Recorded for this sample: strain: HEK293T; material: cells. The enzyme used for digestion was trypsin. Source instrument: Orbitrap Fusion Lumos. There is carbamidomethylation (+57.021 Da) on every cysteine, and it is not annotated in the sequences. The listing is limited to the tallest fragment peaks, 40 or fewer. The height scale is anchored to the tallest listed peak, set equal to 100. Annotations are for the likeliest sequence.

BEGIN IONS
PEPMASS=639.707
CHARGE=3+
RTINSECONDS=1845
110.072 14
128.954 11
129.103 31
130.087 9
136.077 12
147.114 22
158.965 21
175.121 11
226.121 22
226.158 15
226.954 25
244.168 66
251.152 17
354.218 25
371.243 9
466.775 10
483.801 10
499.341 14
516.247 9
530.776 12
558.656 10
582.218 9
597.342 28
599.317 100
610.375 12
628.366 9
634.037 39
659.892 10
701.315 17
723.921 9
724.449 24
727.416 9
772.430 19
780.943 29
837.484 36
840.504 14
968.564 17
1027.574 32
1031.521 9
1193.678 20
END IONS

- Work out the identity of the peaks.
  y1-H2O 129.103
y1-NH3 130.087
y1 147.114
internal-PQ 226.121
y2-H2O 226.158
y2 244.168
b3-NH3 354.218
b3 371.243
b8-NH3 2+ 466.775
b4 499.341
y10 2+ 597.342
precursor-NH3 3+ 634.037
b11 2+ 659.892
b12 2+ 723.921
b6 724.449
y6 727.416
b13-NH3 2+ 772.430
b13 2+ 780.943
b14 2+ 837.484
y7 840.504
y8 968.564
y10 1193.678

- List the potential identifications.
  RTLKPQPQQLQQNLPK
Conf.: 99%

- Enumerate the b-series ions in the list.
  b3, b4, b6, b11, b12, b13 and b14.